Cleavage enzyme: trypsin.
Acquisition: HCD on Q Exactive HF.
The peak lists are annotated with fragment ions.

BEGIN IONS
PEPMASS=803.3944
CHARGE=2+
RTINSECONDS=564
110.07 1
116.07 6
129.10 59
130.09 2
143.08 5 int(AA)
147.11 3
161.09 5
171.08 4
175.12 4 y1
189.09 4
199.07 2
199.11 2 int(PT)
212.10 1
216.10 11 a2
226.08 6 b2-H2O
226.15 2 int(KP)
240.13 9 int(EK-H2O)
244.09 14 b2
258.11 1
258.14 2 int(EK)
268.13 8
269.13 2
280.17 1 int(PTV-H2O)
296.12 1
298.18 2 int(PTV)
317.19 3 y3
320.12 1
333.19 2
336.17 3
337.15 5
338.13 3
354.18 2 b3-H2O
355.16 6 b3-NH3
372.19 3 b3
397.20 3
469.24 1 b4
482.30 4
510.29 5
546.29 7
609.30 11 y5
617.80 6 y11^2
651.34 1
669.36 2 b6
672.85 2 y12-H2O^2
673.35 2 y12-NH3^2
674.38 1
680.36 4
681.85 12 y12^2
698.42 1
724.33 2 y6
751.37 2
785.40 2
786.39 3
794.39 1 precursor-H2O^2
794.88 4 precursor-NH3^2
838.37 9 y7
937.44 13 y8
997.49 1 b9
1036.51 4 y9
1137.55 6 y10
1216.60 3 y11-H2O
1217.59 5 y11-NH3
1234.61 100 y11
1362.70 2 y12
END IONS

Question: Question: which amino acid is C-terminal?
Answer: R (arginine).

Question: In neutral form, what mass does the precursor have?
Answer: M = (m/z − 1.00728) × 2 = 1604.774 Da.

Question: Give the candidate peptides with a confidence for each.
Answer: NEKPTVVNDYEAAR (confident, 99%)

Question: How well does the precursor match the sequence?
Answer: Compared with the calculated m/z (803.3970), the error amounts to -3.2 ppm.

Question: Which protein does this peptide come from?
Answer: Multiprotein-bridging factor 1 (MBF1, O14467), residues 104 to 117.

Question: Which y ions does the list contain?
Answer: y1, y3, y5, y6, y7, y8, y9, y10, y11 and y12.